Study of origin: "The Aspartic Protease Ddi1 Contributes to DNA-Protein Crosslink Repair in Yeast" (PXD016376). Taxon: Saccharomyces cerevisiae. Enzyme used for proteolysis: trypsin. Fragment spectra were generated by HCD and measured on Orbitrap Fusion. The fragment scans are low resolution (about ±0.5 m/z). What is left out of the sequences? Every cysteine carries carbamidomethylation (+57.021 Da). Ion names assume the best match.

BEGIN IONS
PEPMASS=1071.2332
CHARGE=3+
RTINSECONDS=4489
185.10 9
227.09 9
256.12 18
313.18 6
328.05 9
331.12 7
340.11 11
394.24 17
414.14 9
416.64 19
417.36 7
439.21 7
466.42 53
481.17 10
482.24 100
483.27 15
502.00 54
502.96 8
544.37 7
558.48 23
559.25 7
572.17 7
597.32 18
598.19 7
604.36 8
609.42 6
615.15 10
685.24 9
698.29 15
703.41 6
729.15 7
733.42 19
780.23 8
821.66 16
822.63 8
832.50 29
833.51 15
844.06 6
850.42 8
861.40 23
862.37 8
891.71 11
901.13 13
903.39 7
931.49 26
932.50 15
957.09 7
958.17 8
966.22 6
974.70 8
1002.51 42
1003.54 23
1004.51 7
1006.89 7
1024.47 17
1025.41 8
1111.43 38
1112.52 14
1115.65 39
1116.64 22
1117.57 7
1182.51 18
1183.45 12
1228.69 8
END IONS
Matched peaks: y2 +TK(+8.01) at 256.12 | y4 +PE at 482.24 | y5 +D at 597.32 | y6 +T at 698.29 | y7 +Y at 861.40 | y8 +Y at 1024.47 | y9 +S at 1111.43 | y10 +A at 1182.51 | b3 +R(+10.01)NI at 394.24 | b5 +PI at 604.36 | b6 +E at 733.42 | b7 +V at 832.50 | b7(2+) at 416.64 | b8 +V at 931.49 | b8(2+) at 466.42 | b9 +A at 1002.51 | b9(2+) at 502.00 | b10 +L at 1115.65 | b10(2+) at 558.48 | b11 +I at 1228.69 | b11(2+) at 615.15 | b14(2+) +NDT at 780.23 | b18(2+) at 966.22 | b15-H2O(2+) at 821.66 | b18-H2O(2+) at 957.09 | y4 iso1 at 483.27 | y5 iso1 at 598.19 | b7 iso1 at 833.51 | y7 iso1 at 862.37 | b8 iso1 at 932.50 | b9 iso1 at 1003.54 | y8 iso1 at 1025.41 | y9 iso1 at 1112.52 | b10 iso1 at 1116.64 | y10 iso1 at 1183.45
Candidate: R(+10.01)NIPIEVVALINDTTGTLVASYYTDPETK(+8.01) - high
Modified residues: a heavy SILAC label on R1 and a heavy SILAC label on K29
Mass error: -0.0 ppm
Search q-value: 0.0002
Order not shown by the fragments: R1-I3, P4-I5, N12-T14, T15-L18, P26-E27, T28-K29